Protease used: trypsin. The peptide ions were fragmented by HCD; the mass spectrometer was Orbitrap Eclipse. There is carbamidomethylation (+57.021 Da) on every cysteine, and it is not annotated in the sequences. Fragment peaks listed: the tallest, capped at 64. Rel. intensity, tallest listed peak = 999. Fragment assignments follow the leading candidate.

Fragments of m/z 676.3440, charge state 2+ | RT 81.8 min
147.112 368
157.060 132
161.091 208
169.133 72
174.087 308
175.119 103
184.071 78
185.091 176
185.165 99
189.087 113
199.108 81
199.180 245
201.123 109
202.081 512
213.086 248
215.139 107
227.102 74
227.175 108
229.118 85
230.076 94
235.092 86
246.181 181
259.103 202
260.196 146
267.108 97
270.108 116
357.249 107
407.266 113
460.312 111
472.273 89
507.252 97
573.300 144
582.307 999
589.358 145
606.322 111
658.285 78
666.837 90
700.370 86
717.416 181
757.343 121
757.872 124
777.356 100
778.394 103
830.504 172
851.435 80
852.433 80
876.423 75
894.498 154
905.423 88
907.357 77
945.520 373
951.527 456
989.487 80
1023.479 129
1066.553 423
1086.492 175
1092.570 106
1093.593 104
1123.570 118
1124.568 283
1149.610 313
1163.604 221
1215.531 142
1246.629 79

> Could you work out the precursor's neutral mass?
It comes to 1350.673 Da, via (m/z − 1.00728) × 2.

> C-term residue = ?
Lysine (K).

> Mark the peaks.
y1 +K at 147.112 | y2 +L at 260.196 | y3 +F at 407.266 | y7 at 894.498 | y8 +G at 951.527 | y9 +D at 1066.553 | y10 +P at 1163.604 | y10 2+ at 582.307 | b2 +TS at 189.087 | y10-H2O 2+ at 573.300 | a2 at 161.091 | internal PDG at 270.108 | internal PDGPYQ at 658.285

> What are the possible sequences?
1) TSPDGPYQVFLK, 0.99

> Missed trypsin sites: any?
There are none.

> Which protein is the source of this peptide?
Laminin subunit alpha-5 (Lama5, G3HGW6), residues 3170 to 3181 (not unique: other genes encoding it, 1).

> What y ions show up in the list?
y1, y2, y3, y7, y8, y9 and y10.

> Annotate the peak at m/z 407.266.
The annotation at m/z 407.266 is y3, which stands for the last 3 residues (FLK), charge 1+.